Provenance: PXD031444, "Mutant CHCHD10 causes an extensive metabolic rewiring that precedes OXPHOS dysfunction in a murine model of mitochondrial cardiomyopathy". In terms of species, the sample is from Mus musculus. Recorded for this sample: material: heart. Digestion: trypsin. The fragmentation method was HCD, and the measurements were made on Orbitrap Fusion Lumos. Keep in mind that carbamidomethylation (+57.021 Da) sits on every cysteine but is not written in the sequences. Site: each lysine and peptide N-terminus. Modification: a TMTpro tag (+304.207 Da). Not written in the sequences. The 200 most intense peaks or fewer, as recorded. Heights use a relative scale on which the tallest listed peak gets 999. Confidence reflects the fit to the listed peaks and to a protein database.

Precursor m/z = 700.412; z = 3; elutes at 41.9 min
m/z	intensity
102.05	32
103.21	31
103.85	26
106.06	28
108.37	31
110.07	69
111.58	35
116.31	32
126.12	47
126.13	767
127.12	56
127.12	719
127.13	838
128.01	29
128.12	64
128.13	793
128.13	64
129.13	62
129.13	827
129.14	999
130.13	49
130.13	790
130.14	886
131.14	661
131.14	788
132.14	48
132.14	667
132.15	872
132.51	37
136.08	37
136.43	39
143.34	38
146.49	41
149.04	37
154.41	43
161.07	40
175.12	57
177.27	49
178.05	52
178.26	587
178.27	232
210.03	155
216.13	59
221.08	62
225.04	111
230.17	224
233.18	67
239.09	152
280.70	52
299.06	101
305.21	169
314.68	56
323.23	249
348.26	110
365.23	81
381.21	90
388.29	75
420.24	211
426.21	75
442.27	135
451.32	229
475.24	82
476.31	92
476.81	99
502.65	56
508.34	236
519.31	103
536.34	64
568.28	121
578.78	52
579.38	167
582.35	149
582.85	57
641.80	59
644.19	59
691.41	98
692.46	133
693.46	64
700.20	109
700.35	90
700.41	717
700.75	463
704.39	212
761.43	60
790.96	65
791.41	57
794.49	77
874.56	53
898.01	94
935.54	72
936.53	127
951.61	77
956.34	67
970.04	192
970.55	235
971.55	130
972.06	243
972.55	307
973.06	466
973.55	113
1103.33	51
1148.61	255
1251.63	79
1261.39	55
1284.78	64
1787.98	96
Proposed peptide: DVKPDEDLAGK (99%)
PTMs: only the fixed ones; Molecular formula: C74[13C]21H158N16[15N]6O29; Theoretical neutral mass: 2098.2092 Da; Explained intensity: 67%; Bonds covered: 8 of 10; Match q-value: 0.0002; Protein match: SRC kinase signaling inhibitor 1 (Srcin1, Q9QWI6); Residues: 441-451; Protein's organism: Mus musculus; Precursor neutral mass: 2098.214 Da
Assignments: reporter (129.14), reporter (130.14), reporter (132.15), reporter (127.13), reporter (129.13), reporter (128.13), reporter (130.13), reporter (131.14), reporter (126.13), reporter (127.12), parent^3 (700.41), reporter (132.14), reporter (131.14), parent^3 M+1 (700.75), y8 (1148.61), y2 (508.34), y1 (451.32), b7^2 (704.39), b1 (420.24), tag ion (305.21), y3 (579.38), b5^2 (582.35), y4 (692.46), y6 (936.53), b2 (519.31), b3^2 M+1 (476.81), b3^2 (476.31), b3 (951.61), y9^2 (790.96), reporter (128.12), reporter (128.13), y4 M+1 (693.46), reporter (129.13), b5^2 M+1 (582.85), reporter (127.12), reporter (130.13), reporter (132.14), reporter (126.12), imm. E (102.05)